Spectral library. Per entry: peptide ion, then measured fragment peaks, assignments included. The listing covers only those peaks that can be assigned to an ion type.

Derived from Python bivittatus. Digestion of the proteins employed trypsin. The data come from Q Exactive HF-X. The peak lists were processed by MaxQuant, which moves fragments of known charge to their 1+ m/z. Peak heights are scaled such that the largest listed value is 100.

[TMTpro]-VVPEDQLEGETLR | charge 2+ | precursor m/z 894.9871
1788.965 <100> (prec)
404.283 <54> (b1)
1286.622 <46> (y11)
503.351 <42> (b2)
945.500 <30> (y8)
1385.691 <21> (y12)
575.315 <19> (y5)
376.288 <16> (a1)
175.119 <12> (y1)
305.214 <10> (intact tag)
844.474 <8> (b5)
1060.527 <7> (y9)
389.250 <7> (y3)
972.532 <5> (b6)
475.356 <4> (a2)
928.475 <4> (y8-17)
927.490 <3> (y8-18)
1085.617 <3> (b7)
470.188 <3> (internal PEDQ)
729.447 <3> (b4)
1214.659 <3> (b8)
817.440 <2> (y7)
288.203 <2> (y2)
704.357 <2> (y6)
342.129 <2> (internal PED)
1269.599 <2> (y11-17)
712.315 <2> (internal PEDQLE)
372.224 <2> (y3-17)
1189.567 <2> (y10)
158.092 <2> (y1-17)
271.176 <1> (y2-17)
583.272 <1> (internal PEDQL)
ID confidence: firm

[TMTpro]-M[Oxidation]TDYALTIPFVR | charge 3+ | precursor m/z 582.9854
518.309 <100> (y4)
668.324 <76> (b3)
732.441 <61> (y6)
136.076 <60> (immonium Y)
902.425 <42> (b5)
831.388 <41> (b4)
604.327 <24> (b3-64)
631.393 <22> (y5)
501.282 <22> (y4-17)
452.250 <20> (b1)
175.119 <19> (y1)
838.427 <16> (b5-64)
845.525 <13> (y7)
245.128 <13> (internal PF)
650.314 <12> (b3-18)
767.390 <11> (b4-64)
535.287 <9> (b2-18)
1098.547 <8> (b7-18)
187.144 <7> (internal LT-28)
803.392 <7> (a4)
217.134 <7> (internal PF-28)
257.161 <7> (y2-17)
268.165 <7> (internal ALT-18)
553.298 <7> (b2)
197.129 <6> (internal LT-18)
421.256 <6> (y3)
215.139 <5> (internal LT)
916.562 <5> (y8)
305.214 <5> (intact tag)
344.197 <5> (internal PFV)
217.082 <5> (internal TD)
874.431 <4> (a5)
404.230 <4> (y3-17)
274.187 <3> (y2)
1015.510 <3> (b6)
120.081 <3> (immonium F)
884.413 <3> (b5-18)
286.176 <2> (internal ALT)
525.303 <2> (a2)
813.377 <2> (b4-18)
158.092 <2> (y1-17)
199.072 <2> (internal TD-18)
614.365 <2> (y5-17)
ID confidence: firm

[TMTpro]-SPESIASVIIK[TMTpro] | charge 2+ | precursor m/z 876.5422
1752.077 <100> (prec)
392.247 <50> (b1)
451.320 <45> (y1)
564.404 <27> (y2)
677.489 <27> (y3)
1188.681 <18> (b9)
889.495 <17> (b6)
1057.585 <17> (b8-18)
818.459 <17> (b5)
1360.839 <16> (y10)
934.627 <16> (y6)
976.528 <15> (b7)
705.374 <15> (b4)
1075.596 <15> (b8)
305.214 <14> (intact tag)
863.590 <13> (y5)
618.342 <11> (b3)
1301.766 <10> (b10)
958.517 <8> (b7-18)
364.252 <7> (a1)
776.557 <7> (y4)
790.464 <6> (a5)
1134.742 <5> (y8)
800.448 <4> (b5-18)
1047.710 <3> (y7)
687.364 <3> (b4-18)
1047.600 <3> (a8)
314.135 <3> (internal PES)
227.103 <3> (internal PE)
498.257 <3> (internal PESIA)
677.379 <2> (a4)
590.347 <2> (a3)
427.219 <2> (internal PESI)
ID confidence: firm

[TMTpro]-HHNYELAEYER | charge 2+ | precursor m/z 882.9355
1764.861 <100> (prec)
1323.597 <39> (y10)
442.273 <22> (b1)
175.119 <17> (y1)
1186.536 <16> (y9)
985.480 <15> (b5)
414.278 <14> (a1)
780.388 <11> (y6)
1298.644 <10> (b8)
467.224 <10> (y3)
1072.495 <10> (y8)
1098.564 <9> (b6)
1169.601 <7> (b7)
305.214 <6> (intact tag)
579.332 <6> (b2)
909.430 <5> (y7)
1169.510 <5> (y9-17)
110.072 <5> (immonium H)
693.375 <4> (b3)
551.337 <4> (a2)
667.305 <4> (y5)
1306.572 <4> (y10-17)
856.436 <3> (b4)
873.929 <2> (prec-18(2+))
450.198 <2> (y3-17)
596.267 <2> (y4)
158.092 <2> (y1-17)
544.215 <2> (internal HNYE)
304.162 <1> (y2)
828.441 <1> (a4)
136.076 <1> (immonium Y)
731.354 <1> (b9(2+))
ID confidence: firm

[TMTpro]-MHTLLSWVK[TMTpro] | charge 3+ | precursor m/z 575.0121
674.361 <100> (b3)
656.351 <86> (b3-18)
451.320 <62> (y1)
573.314 <54> (b2)
550.389 <46> (y2)
787.445 <32> (b4)
769.435 <27> (b4-18)
823.500 <26> (y4)
436.255 <25> (b1)
969.551 <25> (b6-18)
110.072 <18> (immonium H)
759.450 <16> (a4)
736.468 <16> (y3)
159.092 <15> (immonium W)
545.319 <15> (a2)
646.366 <14> (a3)
900.530 <13> (b5)
987.562 <8> (b6)
936.584 <7> (y5)
305.214 <6> (intact tag)
274.119 <5> (internal SW)
246.124 <5> (internal SW-28)
187.144 <4> (internal TL-28)
719.440 <4> (y3-17)
408.260 <4> (a1)
215.139 <3> (internal TL)
201.124 <2> (internal LS)
441.763 <2> (b5-18(2+))
805.492 <2> (y4-18)
239.114 <1> (internal HT)
ID confidence: firm